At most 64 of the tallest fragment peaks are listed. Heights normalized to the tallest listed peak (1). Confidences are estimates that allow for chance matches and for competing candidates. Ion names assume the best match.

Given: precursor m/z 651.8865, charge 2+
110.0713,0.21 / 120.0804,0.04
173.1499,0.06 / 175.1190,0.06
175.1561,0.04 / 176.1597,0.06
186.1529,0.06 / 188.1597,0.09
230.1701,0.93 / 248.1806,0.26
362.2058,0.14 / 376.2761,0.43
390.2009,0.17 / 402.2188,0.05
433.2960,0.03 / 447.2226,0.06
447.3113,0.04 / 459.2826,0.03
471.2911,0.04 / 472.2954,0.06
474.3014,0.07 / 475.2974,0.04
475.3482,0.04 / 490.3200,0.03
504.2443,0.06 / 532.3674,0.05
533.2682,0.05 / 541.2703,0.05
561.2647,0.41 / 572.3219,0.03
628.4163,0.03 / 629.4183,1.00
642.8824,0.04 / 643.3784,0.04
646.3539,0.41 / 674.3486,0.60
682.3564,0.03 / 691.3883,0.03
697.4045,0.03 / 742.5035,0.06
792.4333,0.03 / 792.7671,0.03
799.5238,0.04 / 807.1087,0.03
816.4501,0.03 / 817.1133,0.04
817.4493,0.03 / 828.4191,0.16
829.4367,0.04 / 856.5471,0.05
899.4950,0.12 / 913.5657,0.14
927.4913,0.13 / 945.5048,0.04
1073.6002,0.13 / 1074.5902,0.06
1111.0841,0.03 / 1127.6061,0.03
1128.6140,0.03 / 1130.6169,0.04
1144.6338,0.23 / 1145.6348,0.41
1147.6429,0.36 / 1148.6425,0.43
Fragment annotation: y1 +K[TMT6plex] at 376.2761; y2 +V at 475.3482; y3 +G at 532.3674; y4 +P at 629.4183; y5 +L at 742.5035; y6 +G at 799.5238; y7 +G at 856.5471; y8 +G at 913.5657; b1 +[TMT6plex]-C[Carbamidomethyl] at 390.2009; b2 +G at 447.2226; b3 +G at 504.2443; b4 +G at 561.2647; b5 +L at 674.3486; b7 +PG at 828.4191; b8 +V at 927.4913; a1 at 362.2058; a4 at 533.2682; a5 at 646.3539; a8 at 899.4950; prec-H2O^2+ at 642.8824; whole tag at 230.1701; prec-H2O^2+ M+1 at 643.3784
Proposed sequence: [TMT6plex]-C[Carbamidomethyl]GGGLPGVK[TMT6plex]
How sure: 0.99
Modifications: a TMT 6/10/11-plex tag on the N-terminus, carbamidomethylation on C1 and a TMT 6/10/11-plex tag on K9
Elemental formula: C51[13C]8H101N13[15N]2O15S
Precursor error: +4.1 ppm
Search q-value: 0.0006
From protein: Brevican core protein (BCAN, Q96GW7)
Residues: 322-330
Residues the ladder does not order: none

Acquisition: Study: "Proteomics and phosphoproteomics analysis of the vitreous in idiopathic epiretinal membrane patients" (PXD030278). The biological source of the sample is Homo sapiens. Recorded for this sample: material: vitreous humor. Cleaved with trypsin. These are HCD spectra acquired on Orbitrap Exploris 480.